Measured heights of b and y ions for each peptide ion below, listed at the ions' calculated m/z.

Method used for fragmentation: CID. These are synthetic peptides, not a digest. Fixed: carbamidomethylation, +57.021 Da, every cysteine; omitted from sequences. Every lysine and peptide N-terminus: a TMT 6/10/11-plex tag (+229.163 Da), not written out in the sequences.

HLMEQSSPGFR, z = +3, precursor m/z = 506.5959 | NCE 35
175.12[4] "y1", 238.63[15] "y4 2+", 240.66[9] "b2 2+", 282.15[3] "y5 2+", 306.18[14] "b3 2+", 322.19[2] "y2",
367.23[12] "b1", 370.70[62] "b4 2+", 379.21[24] "y3", 389.70[11] "y7 2+", 434.73[100] "b5 2+", 454.22[12] "y8 2+",
476.26[86] "y4", 478.25[51] "b6 2+", 480.31[36] "b2", 519.74[3] "y9 2+", 521.76[9] "b7 2+", 563.29[43] "y5",
576.28[5] "y10 2+", 598.80[4] "b9 2+", 611.35[41] "b3", 650.33[57] "y6", 672.33[3] "b10 2+", 740.40[23] "b4",
778.38[19] "y7", 868.45[3] "b5", 907.43[8] "y8", 955.49[2] "b6", 1042.52[2] "b7"

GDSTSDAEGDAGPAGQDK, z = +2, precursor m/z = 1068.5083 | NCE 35
376.28[22] "y1", 402.22[17] "b2", 491.30[7] "y2", 590.30[2] "b4", 619.36[2] "y3", 676.38[12] "y4",
677.33[4] "b5", 747.42[2] "y5", 792.36[73] "b6", 844.47[17] "y6", 863.39[7] "b7", 901.49[17] "y7",
925.42[3] "y17 2+", 972.53[100] "y8", 992.44[28] "b8", 1049.46[6] "b9", 1087.56[4] "y9", 1144.58[31] "y10",
1164.49[91] "b10", 1235.52[14] "b11", 1273.62[5] "y11", 1292.54[13] "b12", 1344.66[47] "y12", 1459.69[3] "y13",
1460.63[5] "b14", 1517.66[2] "b15", 1546.72[2] "y14", 1645.71[2] "b16", 1734.80[13] "y16", 1760.74[18] "b17"

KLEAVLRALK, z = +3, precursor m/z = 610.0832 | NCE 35
294.22[3] "b1 2+", 350.76[6] "b2 2+", 358.75[6] "y4 2+", 376.28[37] "y1", 415.29[22] "y5 2+", 450.80[29] "b4 2+",
464.83[11] "y6 2+", 489.36[21] "y2", 500.35[100] "y7 2+", 556.88[33] "b6 2+", 560.40[49] "y3", 564.87[10] "y8 2+",
587.43[26] "b1", 621.41[14] "y9 2+", 634.93[29] "b7 2+", 670.44[16] "b8 2+", 700.51[11] "b2", 716.50[8] "y4",
726.99[17] "b9 2+", 829.58[56] "y5", 900.59[5] "b4", 928.65[3] "y6", 999.69[9] "y7", 1112.74[4] "b6",
1128.73[2] "y8", 1241.81[3] "y9"

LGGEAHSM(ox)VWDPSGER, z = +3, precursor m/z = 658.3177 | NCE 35
343.25[1] "b1", 397.72[7] "b6 2+", 441.24[12] "b7 2+", 473.22[4] "y8 2+", 514.76[11] "b8 2+", 545.27[100] "y5",
546.74[20] "y9 2+", 564.29[26] "b9 2+", 586.34[28] "b4", 590.26[2] "y10 2+", 694.31[18] "y12 2+", 714.84[65] "b11 2+",
794.44[8] "b6", 806.89[2] "b13 2+", 815.85[1] "y15 2+", 846.37[15] "y7", 881.47[1] "b7", 899.92[3] "b15 2+",
945.44[7] "y8", 1028.50[2] "b8", 1092.48[3] "y9", 1179.51[4] "y10"

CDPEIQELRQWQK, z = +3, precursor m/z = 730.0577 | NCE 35
376.28[5] "y1", 390.20[4] "b1", 487.79[2] "y5 2+", 504.33[6] "y2", 505.23[41] "b2", 544.33[22] "y6 2+",
608.85[1] "y7 2+", 672.88[2] "y8 2+", 685.85[4] "b9 2+", 690.41[4] "y3", 818.47[3] "y4", 842.47[100] "y11 2+",
844.41[4] "b5", 899.99[4] "y12 2+", 906.95[3] "b12 2+", 972.47[3] "b6", 1101.51[7] "b7"

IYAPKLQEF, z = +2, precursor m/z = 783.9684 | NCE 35
343.25[29] "b1", 495.79[1] "y6 2+", 506.32[38] "b2", 516.34[17] "b5 2+", 572.88[25] "b6 2+", 577.35[35] "b3",
636.91[35] "b7 2+", 674.41[1] "b4", 701.43[100] "b8 2+", 893.53[3] "y5", 990.58[72] "y6", 1031.67[4] "b5",
1061.62[32] "y7", 1144.75[3] "b6", 1224.68[50] "y8", 1272.81[2] "b7"

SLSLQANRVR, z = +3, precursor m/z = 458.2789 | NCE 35
175.12[26] "y1", 274.19[9] "y2", 308.19[4] "y5 2+", 317.20[4] "b1", 372.22[7] "y6 2+", 428.76[7] "y7 2+",
430.29[17] "b2", 472.28[4] "y8 2+", 517.32[61] "b3", 528.82[13] "y9 2+", 544.33[4] "y4", 550.32[100] "b8 2+",
599.86[57] "b9 2+", 615.37[9] "y5", 630.40[30] "b4", 743.43[2] "y6", 758.46[9] "b5", 829.50[2] "b6"

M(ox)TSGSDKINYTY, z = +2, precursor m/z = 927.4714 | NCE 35
377.21[4] "b1", 478.25[2] "b2", 565.29[2] "b3", 591.32[9] "b7 2+", 616.82[1] "y8 2+", 622.31[1] "b4",
645.33[2] "y9 2+", 647.86[19] "b8 2+", 673.32[47] "y5", 704.88[31] "b9 2+", 709.34[2] "b5", 786.41[55] "b10 2+",
824.37[49] "b6", 836.93[58] "b11 2+", 1030.58[100] "y6", 1145.60[5] "y7", 1181.62[2] "b7", 1232.64[4] "y8",
1289.66[10] "y9", 1294.71[3] "b8", 1376.69[12] "y10", 1477.74[15] "y11"

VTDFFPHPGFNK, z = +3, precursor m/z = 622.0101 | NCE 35
329.24[2] "b1", 376.28[6] "y1", 396.23[59] "y5 2+", 464.76[3] "y6 2+", 490.32[11] "y2", 513.29[23] "y7 2+",
537.28[25] "b7 2+", 545.31[35] "b3", 585.81[2] "b8 2+", 586.82[1] "y8 2+", 614.32[3] "b9 2+", 637.39[9] "y3",
660.36[38] "y9 2+", 687.86[4] "b10 2+", 692.38[15] "b4", 694.41[19] "y4", 744.88[4] "b11 2+", 768.40[4] "y11 2+",
791.46[100] "y5", 839.45[58] "b5", 928.52[2] "y6", 936.50[3] "b6", 1025.57[2] "y7", 1073.56[22] "b7"

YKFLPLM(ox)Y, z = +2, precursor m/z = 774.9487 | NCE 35
329.12[5] "y2", 539.25[5] "y4", 554.35[18] "b5 2+", 578.84[27] "y7 2+", 610.89[91] "b6 2+", 652.34[55] "y5",
684.41[100] "b7 2+", 1010.64[9] "b4"

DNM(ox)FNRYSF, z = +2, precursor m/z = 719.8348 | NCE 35
253.12[5] "y2", 345.20[100] "b1", 416.18[5] "y3", 417.20[1] "y6 2+", 459.24[10] "b2", 490.72[2] "y7 2+",
512.25[40] "b6 2+", 547.74[12] "y8 2+", 572.28[12] "y4", 593.78[20] "b7 2+", 606.28[48] "b3", 637.30[85] "b8 2+",
686.33[23] "y5", 753.34[18] "b4", 833.39[16] "y6", 867.39[15] "b5", 980.43[6] "y7", 1023.49[2] "b6",
1094.47[78] "y8", 1186.55[2] "b7"

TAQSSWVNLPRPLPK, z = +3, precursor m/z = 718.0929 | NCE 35
237.17[4] "y2 2+", 331.22[19] "b1", 342.24[2] "y4 2+", 376.28[13] "y1", 402.26[17] "b2", 468.81[19] "y6 2+",
473.33[100] "y2", 525.36[15] "y7 2+", 530.31[28] "b3", 582.38[13] "y8 2+", 586.41[6] "y3", 617.35[17] "b4",
631.91[9] "y9 2+", 683.47[77] "y4", 704.38[43] "b5", 724.95[9] "y10 2+", 735.41[36] "b11 2+", 768.47[28] "y11 2+",
783.93[4] "b12 2+", 811.98[68] "y12 2+", 839.57[2] "y5", 840.48[17] "b13 2+", 876.01[55] "y13 2+", 889.00[4] "b14 2+",
890.46[32] "b6", 911.53[83] "y14 2+", 936.62[32] "y6", 989.53[79] "b7", 1049.70[9] "y7", 1103.57[28] "b8",
1163.75[15] "y8", 1216.65[23] "b9", 1262.81[6] "y9", 1448.89[2] "y10", 1535.93[2] "y11", 1622.96[2] "y12"

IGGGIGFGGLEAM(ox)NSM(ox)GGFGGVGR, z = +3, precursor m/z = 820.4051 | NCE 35
232.14[15] "y2", 331.21[17] "y3", 343.25[20] "b1", 388.23[41] "y4", 400.28[7] "b2", 427.20[4] "y9 2+",
445.25[100] "y5", 457.30[7] "b3", 470.72[9] "y10 2+", 514.32[11] "b4", 527.74[7] "y11 2+", 592.32[39] "y6",
601.26[33] "y12 2+", 627.40[89] "b5", 636.78[33] "y13 2+", 649.34[33] "y7", 684.42[41] "b6", 701.30[24] "y14 2+",
706.36[78] "y8", 757.84[13] "y15 2+", 786.35[24] "y16 2+", 831.49[54] "b7", 853.40[54] "y9", 888.51[35] "b8",
916.91[11] "y19 2+", 940.43[48] "y10", 945.54[50] "b9", 973.45[4] "y20 2+", 1001.96[4] "y21 2+", 1030.47[7] "y22 2+",
1054.47[33] "y11", 1058.62[54] "b10", 1058.98[22] "y23 2+", 1187.66[72] "b11", 1201.51[22] "y12", 1258.70[35] "b12",
1272.55[26] "y13", 1401.59[11] "y14", 1405.73[22] "b13", 1519.78[13] "b14", 1606.81[7] "b15", 1753.85[4] "b16"